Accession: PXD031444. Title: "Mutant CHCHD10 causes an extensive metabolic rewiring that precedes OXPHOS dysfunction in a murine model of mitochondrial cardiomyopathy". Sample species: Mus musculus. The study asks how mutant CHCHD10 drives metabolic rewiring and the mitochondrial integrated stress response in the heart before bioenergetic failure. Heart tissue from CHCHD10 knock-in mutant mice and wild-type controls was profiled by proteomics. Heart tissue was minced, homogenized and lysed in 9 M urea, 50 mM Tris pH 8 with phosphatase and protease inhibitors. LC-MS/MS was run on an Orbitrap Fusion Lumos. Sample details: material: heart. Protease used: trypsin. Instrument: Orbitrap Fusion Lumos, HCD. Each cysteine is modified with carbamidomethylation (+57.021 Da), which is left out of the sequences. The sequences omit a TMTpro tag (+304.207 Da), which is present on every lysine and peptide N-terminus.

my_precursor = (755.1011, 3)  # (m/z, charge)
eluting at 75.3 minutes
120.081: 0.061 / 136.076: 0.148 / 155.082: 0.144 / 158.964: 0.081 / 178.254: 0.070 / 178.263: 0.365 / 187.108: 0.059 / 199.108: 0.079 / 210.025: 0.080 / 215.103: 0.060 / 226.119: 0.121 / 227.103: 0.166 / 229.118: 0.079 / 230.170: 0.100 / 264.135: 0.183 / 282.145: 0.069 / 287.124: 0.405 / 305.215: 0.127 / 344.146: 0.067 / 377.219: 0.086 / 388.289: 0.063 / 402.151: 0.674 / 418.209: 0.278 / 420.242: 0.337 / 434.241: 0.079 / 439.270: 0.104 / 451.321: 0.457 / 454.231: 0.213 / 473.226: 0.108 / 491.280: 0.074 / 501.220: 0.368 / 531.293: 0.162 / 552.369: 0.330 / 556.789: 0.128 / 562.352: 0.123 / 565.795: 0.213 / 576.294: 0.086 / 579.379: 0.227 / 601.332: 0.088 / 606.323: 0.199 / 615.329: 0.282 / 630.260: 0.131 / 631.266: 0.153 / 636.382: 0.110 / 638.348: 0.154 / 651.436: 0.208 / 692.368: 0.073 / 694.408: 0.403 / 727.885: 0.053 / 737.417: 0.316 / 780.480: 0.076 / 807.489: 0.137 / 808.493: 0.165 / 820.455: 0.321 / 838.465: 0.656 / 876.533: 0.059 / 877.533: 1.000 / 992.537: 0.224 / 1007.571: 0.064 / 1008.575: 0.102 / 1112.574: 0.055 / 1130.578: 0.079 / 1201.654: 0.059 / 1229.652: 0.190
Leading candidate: N(+0.98)AFVTPGPPSIPEVTK - very strong
Monoisotopic mass: 2262.2757 Da
Precursor error: +2.6 ppm
Backbone bonds with an ion: 11 of 15
Source protein: Titin (Ttn, A2ASS6)
Location: 28850-28865
Species: Mus musculus
Neutral mass: 2262.281 Da
Residues the ladder does not order: P6-G7, P8-I11
Matched peaks: {"y1": 451.321, "y2": 552.369, "y3": 651.436, "y4": 780.480, "y5": 877.533, "y5++": 439.270, "y9++": 636.382, "b1": 420.242, "b2": 491.280, "b3": 638.348, "b4": 737.417, "b5": 838.465, "b7": 992.537, "b5-H2O": 820.455, "int(PPS-H2O)": 264.135, "int(PPS)": 282.145, "imm(F)": 120.081, "whole tag": 305.215}